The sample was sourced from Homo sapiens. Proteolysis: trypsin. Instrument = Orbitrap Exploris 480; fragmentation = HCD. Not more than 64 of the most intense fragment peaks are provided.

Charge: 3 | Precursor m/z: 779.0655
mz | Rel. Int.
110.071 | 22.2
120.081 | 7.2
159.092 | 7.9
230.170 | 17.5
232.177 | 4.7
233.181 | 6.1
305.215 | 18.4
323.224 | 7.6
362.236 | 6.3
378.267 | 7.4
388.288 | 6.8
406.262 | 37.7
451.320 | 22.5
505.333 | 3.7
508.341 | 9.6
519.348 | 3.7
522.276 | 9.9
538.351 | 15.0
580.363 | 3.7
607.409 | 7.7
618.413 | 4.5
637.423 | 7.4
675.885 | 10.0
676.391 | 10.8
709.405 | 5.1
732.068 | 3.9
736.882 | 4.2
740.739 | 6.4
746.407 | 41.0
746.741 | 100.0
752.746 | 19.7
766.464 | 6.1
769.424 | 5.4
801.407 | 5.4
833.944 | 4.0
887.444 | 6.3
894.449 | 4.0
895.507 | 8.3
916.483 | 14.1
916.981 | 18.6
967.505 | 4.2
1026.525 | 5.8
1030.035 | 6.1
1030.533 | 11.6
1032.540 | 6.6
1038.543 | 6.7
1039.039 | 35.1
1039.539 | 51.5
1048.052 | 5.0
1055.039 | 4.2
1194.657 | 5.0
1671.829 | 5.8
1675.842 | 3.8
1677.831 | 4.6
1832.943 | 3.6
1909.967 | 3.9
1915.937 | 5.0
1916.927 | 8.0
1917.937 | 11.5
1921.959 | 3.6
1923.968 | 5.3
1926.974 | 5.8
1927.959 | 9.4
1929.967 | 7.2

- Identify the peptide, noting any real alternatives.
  {"(tmtpro)-TPS(ph)EADRWLEEVSK(tmtpro)": "99%"}

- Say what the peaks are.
  451.320 -> y1 +K(tmtpro); 538.351 -> y2 +S; 637.423 -> y3 +V; 766.464 -> y4 +E; 895.507 -> y5 +E; 1194.657 -> y7 +WL; 675.885 -> y8^2 +R; 406.262 -> b1 +(tmtpro)-T; 916.483 -> y13-H3PO4^2; 887.444 -> b6-H3PO4; 522.276 -> b7-H3PO4^2; 378.267 -> a1; 746.407 -> p-H3PO4^3; 159.092 -> imm W; 305.215 -> whole tag; 676.391 -> y8^2 iso1; 746.741 -> p-H3PO4^3 iso1; 916.981 -> y13-H3PO4^2 iso1

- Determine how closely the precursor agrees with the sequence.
  The theoretical m/z is 779.0657, which gives an error of -0.3 ppm.

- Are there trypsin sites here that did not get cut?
  1 in total, after R7.

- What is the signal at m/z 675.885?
  It is y8^2 at m/z 675.885: the last 8 residues (RWLEEVSK), charge 2+.

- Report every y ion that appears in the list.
  y1, y2, y3, y4, y5, y7 and y8.